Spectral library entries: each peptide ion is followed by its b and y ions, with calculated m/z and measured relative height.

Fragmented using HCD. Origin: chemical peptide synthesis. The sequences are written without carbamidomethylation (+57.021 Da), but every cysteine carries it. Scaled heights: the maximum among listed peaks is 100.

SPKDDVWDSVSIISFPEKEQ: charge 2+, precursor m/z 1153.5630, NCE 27
- 147.076 (2) <y1>
- 185.092 (4) <b2>
- 313.187 (9) <b3>
- 404.214 (14) <y3>
- 428.214 (11) <b4>
- 533.257 (4) <y4>
- 543.241 (14) <b5>
- 589.309 (2) <y10++>
- 630.309 (100) <y5>
- 642.309 (36) <b6>
- 777.378 (23) <y6>
- 828.389 (21) <b7>
- 864.410 (46) <y7>
- 943.416 (30) <b8>
- 977.494 (31) <y8>
- 1016.007 (5) <b18++>
- 1030.448 (6) <b9>
- 1061.521 (41) <y18++>
- 1080.528 (35) <b19++>
- 1090.578 (8) <y9>
- 1110.047 (7) <y19++>
- 1129.516 (24) <b10>
- 1177.610 (29) <y10>
- 1216.548 (8) <b11>
- 1276.678 (5) <y11>
- 1329.632 (21) <b12>
- 1363.710 (26) <y12>
- 1442.716 (31) <b13>
- 1478.737 (17) <y13>
- 1529.748 (11) <b14>
- 1664.817 (22) <y14>
- 1676.817 (29) <b15>
- 1763.885 (6) <y15>
- 1878.912 (5) <y16>
- 1902.912 (3) <b17>
- 1993.939 (5) <y17>

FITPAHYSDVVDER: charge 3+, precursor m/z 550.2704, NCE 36
- 175.119 (17) <y1>
- 261.160 (19) <b2>
- 304.162 (100) <y2>
- 362.207 (3) <b3>
- 419.188 (8) <y3>
- 518.257 (8) <y4>
- 560.257 (37) <y9++>
- 595.775 (6) <y10++>
- 617.325 (19) <y5>
- 644.302 (17) <y11++>
- 694.826 (14) <y12++>
- 732.352 (9) <y6>
- 819.384 (38) <y7>
- 982.448 (47) <y8>
- 1119.506 (11) <y9>
- 1190.544 (9) <y10>
- 1287.596 (2) <y11>

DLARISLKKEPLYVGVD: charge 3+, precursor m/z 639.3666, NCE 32
- 134.045 (24) <y1>
- 229.118 (12) <b2>
- 233.113 (23) <y2>
- 290.135 (7) <y3>
- 300.155 (2) <b3>
- 389.203 (6) <y4>
- 456.257 (6) <b4>
- 513.327 (4) <b9++>
- 569.341 (7) <b5>
- 577.848 (14) <b10++>
- 626.375 (4) <b11++>
- 656.373 (11) <b6>
- 682.917 (20) <b12++>
- 764.448 (45) <b13++>
- 769.457 (14) <b7>
- 813.983 (26) <b14++>
- 842.493 (100) <b15++>
- 892.027 (9) <b16++>
- 897.552 (11) <b8>
- 1025.647 (3) <b9>
- 1154.689 (4) <b10>

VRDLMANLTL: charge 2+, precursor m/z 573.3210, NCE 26
- 132.102 (12) <y1>
- 233.150 (61) <y2>
- 343.686 (3) <b6++>
- 346.234 (4) <y3>
- 400.708 (23) <b7++>
- 457.250 (25) <b8++>
- 484.288 (3) <b4>
- 507.774 (52) <b9++>
- 615.328 (19) <b5>
- 686.365 (19) <b6>
- 800.408 (93) <b7>
- 913.492 (100) <b8>
- 1014.540 (18) <b9>

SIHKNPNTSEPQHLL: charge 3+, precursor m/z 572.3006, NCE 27
- 132.102 (5) <y1>
- 201.123 (21) <b2>
- 245.186 (23) <y2>
- 304.182 (27) <y5++>
- 338.182 (26) <b3>
- 339.190 (5) <b6++>
- 382.245 (27) <y3>
- 396.212 (26) <b7++>
- 446.735 (22) <b8++>
- 462.743 (3) <y8++>
- 466.277 (10) <b4>
- 490.251 (12) <b9++>
- 510.303 (4) <y4>
- 554.773 (44) <b10++>
- 568.291 (16) <y10++>
- 580.320 (21) <b5>
- 603.299 (4) <b11++>
- 607.356 (100) <y5>
- 667.328 (73) <b12++>
- 689.360 (32) <y12++>
- 735.858 (34) <b13++>
- 757.889 (89) <y13++>
- 791.416 (7) <b7>
- 792.400 (3) <b14++>
- 823.431 (36) <y7>
- 892.464 (3) <b8>
- 924.479 (21) <y8>
- 979.496 (3) <b9>
- 1038.521 (3) <y9>
- 1108.538 (5) <b10>
- 1135.574 (5) <y10>
- 1249.617 (4) <y11>

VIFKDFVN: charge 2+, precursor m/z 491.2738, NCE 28
- 133.061 (57) <y1>
- 213.160 (30) <b2>
- 232.129 (4) <y2>
- 494.225 (3) <y4>
- 603.350 (6) <b5>
- 622.320 (12) <y5>
- 750.419 (25) <b6>
- 769.388 (100) <y6>
- 849.487 (16) <b7>
- 882.472 (12) <y7>

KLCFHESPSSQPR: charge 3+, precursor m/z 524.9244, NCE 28
- 175.119 (4) <y1>
- 242.186 (3) <b2>
- 272.172 (8) <y2>
- 336.177 (68) <y6++>
- 343.676 (25) <b5++>
- 379.693 (14) <y7++>
- 400.230 (3) <y3>
- 408.197 (54) <b6++>
- 444.215 (2) <y8++>
- 451.713 (80) <b7++>
- 487.262 (13) <y4>
- 500.239 (5) <b8++>
- 512.744 (10) <y9++>
- 543.755 (4) <b9++>
- 549.285 (4) <b4>
- 574.294 (22) <y5>
- 586.278 (6) <y10++>
- 587.271 (2) <b10++>
- 651.301 (2) <b11++>
- 666.294 (31) <y11++>
- 671.347 (100) <y6>
- 686.344 (18) <b5>
- 722.836 (43) <y12++>
- 758.379 (43) <y7>
- 815.387 (7) <b6>
- 887.422 (13) <y8>
- 902.419 (13) <b7>
- 1024.481 (1) <y9>

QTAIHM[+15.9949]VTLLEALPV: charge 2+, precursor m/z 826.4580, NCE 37
- 215.139 (100) <y2>
- 230.114 (2) <b2>
- 301.151 (2) <b3>
- 328.223 (2) <y3>
- 449.726 (7) <b8++>
- 506.268 (8) <b9++>
- 551.294 (3) <b5>
- 698.329 (4) <b6>
- 797.397 (3) <b7>
- 898.445 (8) <b8>
- 1011.529 (9) <b9>
- 1124.613 (4) <b10>
- 1253.656 (3) <b11>
- 1324.693 (3) <b12>